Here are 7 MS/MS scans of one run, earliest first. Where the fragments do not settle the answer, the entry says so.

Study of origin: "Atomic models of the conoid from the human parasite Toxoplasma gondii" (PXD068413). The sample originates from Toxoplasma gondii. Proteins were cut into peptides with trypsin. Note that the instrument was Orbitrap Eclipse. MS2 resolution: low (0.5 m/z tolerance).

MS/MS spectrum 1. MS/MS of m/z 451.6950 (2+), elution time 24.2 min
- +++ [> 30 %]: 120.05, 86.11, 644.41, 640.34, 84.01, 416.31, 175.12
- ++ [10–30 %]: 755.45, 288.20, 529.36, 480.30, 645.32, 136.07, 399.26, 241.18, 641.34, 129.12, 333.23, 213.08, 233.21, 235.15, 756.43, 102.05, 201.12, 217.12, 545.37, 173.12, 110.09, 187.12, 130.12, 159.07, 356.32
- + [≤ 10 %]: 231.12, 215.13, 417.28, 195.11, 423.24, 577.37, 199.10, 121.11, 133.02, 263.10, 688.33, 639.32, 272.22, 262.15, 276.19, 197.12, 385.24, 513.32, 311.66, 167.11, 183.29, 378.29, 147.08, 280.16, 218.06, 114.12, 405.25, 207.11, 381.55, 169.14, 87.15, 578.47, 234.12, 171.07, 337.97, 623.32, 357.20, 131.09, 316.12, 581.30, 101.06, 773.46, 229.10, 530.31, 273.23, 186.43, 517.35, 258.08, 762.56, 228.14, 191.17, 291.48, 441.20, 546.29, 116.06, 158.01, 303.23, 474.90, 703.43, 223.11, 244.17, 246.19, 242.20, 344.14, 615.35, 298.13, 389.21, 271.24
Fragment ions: 640.34 is y5, 175.12 is y1, 755.45 is y6, 480.30 is y4, 333.23 is y3, 235.15 is a2, 756.43 is y6 13C, 423.24 is b3, 263.10 is b2, 262.15 is y2, 405.25 is b3-H2O, 244.17 is y2-H2O
Peptide call: FDC[+57.0215]FASR (90%)
Modifications: carbamidomethylation on C3
Monoisotopic mass: 901.3752 Da
Error: +0.2 ppm
Bonds covered: 6 of 6
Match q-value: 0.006
Protein's organism: Toxoplasma gondii

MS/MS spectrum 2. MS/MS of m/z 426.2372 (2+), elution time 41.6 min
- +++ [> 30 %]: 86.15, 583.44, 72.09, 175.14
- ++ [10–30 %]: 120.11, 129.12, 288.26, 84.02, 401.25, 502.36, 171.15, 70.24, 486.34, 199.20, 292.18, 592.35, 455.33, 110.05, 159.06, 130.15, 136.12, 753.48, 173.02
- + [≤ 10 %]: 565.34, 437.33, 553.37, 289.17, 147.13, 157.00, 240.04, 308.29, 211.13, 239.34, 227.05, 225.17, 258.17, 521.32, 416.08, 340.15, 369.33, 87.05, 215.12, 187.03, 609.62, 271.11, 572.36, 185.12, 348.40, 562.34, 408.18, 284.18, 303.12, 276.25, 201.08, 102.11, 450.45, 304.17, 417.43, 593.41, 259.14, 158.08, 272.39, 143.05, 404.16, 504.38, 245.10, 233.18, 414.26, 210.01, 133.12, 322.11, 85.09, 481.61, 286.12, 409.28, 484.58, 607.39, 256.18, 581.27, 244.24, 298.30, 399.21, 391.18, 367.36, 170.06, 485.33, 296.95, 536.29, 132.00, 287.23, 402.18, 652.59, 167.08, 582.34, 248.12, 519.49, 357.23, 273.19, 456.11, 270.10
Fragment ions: -
Peptide call: unidentified

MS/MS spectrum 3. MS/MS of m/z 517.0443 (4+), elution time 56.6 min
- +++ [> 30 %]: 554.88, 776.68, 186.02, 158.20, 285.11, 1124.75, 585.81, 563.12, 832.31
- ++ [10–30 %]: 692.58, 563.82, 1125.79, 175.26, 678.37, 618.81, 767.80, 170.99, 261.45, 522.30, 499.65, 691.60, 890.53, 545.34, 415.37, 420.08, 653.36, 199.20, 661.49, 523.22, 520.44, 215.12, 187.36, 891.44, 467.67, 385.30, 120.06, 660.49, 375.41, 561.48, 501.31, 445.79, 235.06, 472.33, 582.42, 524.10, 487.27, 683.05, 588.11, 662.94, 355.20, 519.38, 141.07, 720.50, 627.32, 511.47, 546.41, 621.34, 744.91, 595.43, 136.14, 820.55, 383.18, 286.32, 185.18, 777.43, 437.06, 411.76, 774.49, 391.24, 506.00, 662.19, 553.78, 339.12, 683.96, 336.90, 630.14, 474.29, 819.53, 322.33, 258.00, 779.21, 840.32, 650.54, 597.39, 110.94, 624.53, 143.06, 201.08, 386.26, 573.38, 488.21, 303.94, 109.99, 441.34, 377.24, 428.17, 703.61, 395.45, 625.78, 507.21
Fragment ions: -
Peptide call: not identified

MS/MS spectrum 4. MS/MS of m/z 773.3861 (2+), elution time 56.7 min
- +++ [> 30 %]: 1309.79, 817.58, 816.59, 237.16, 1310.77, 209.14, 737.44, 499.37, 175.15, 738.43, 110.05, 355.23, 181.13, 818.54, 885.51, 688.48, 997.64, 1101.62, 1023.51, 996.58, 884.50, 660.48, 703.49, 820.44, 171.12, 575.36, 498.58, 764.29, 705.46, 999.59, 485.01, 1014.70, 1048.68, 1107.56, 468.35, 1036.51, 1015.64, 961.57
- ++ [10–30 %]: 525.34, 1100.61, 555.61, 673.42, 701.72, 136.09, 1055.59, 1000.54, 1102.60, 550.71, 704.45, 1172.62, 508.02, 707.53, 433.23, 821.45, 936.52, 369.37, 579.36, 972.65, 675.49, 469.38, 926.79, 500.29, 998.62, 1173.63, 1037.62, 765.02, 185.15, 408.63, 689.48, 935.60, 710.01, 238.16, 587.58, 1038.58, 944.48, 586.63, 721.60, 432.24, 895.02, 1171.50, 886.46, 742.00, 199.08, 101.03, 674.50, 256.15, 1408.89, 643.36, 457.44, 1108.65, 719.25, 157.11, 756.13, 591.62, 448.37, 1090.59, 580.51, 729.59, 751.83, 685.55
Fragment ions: -
Peptide call: unidentified

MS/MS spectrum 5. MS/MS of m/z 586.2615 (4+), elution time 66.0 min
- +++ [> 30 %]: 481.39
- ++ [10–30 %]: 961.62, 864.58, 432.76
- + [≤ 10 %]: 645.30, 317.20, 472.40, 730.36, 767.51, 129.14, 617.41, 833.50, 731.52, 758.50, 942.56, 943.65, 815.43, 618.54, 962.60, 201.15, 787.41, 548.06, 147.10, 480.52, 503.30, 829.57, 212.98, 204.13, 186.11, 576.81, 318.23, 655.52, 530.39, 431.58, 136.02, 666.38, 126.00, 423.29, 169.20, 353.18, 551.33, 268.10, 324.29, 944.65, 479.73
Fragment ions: -
Peptide call: no confident match

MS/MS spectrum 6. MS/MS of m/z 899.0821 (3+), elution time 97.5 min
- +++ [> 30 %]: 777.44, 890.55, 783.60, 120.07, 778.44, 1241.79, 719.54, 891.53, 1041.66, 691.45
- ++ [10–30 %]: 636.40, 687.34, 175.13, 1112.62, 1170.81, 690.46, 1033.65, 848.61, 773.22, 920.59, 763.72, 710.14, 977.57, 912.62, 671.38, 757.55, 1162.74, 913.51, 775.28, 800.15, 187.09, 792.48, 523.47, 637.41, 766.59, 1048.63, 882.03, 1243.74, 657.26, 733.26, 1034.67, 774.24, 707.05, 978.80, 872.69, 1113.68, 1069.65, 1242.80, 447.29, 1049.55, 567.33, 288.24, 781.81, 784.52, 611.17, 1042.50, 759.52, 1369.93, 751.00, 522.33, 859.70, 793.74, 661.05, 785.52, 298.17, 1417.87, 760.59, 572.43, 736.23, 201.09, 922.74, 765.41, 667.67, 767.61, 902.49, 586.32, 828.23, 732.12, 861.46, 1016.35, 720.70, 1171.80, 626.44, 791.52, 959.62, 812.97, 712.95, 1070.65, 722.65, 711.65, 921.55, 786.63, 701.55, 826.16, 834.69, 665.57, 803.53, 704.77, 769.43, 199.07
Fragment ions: -
Peptide call: unidentified

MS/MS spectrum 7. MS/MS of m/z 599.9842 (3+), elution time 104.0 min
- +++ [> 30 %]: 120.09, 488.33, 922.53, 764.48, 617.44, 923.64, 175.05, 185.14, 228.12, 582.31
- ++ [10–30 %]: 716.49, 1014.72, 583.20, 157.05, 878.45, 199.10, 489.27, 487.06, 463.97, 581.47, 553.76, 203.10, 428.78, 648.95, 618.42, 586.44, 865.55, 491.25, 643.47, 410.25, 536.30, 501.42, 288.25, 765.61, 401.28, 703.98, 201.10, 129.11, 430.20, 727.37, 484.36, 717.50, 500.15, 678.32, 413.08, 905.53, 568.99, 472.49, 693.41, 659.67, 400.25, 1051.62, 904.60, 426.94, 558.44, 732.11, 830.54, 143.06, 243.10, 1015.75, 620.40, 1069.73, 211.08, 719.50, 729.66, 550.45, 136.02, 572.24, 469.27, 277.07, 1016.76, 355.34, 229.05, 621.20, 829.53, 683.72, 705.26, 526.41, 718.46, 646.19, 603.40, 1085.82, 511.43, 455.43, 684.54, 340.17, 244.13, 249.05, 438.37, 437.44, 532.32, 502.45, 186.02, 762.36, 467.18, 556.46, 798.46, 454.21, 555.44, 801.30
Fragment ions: 120.09 is Imm-F, 764.48 is y6, 617.44 is y5-H2O, 175.05 is y1, 582.31 is b9(2+), 865.55 is y7, 288.25 is y2, 765.61 is y6 13C, 401.28 is y3, 472.49 is y4, 136.02 is Imm-Y
Peptide call: QFRERSETEYALLR (50%); alternatively other (50%)